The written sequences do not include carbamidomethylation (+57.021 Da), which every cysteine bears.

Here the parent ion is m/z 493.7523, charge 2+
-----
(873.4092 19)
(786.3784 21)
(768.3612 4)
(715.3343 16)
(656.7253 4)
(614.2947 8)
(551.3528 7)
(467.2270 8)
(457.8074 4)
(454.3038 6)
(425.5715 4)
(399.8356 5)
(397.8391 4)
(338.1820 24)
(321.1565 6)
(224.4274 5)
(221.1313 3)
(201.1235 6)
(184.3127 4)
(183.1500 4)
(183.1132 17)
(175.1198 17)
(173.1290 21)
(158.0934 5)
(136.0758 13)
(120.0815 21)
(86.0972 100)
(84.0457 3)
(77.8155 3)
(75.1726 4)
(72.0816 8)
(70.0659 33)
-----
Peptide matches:
  LSATFEYR (near certain)
Modifications: none
Elemental formula: C45H67N11O14
Error: +3.2 ppm
Residues whose order the peaks leave open: none
Annotated peaks:
- y1+, 175.12
- y2+, 338.18
- y3+, 467.23
- y4+, 614.29
- y5+, 715.33
- y6+, 786.38
- y7+, 873.41
- b2+, 201.12
- y1-NH3+, 158.09
- y2-NH3+, 321.16
- y6-H2O+, 768.36
- b2-H2O+, 183.11
- a2+, 173.13
- E-H2O immonium, 84.05
- L/I immonium, 86.10
- F immonium, 120.08
- Y immonium, 136.08

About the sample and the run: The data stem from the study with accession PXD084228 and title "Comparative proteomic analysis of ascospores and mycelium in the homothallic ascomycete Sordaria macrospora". The sample was sourced from Sordaria macrospora. Conditions of this sample: genotype: wild type; medium: SWG medium. The sample was digested using trypsin. Fragmentation was carried out by HCD, with Q Exactive HF as the instrument.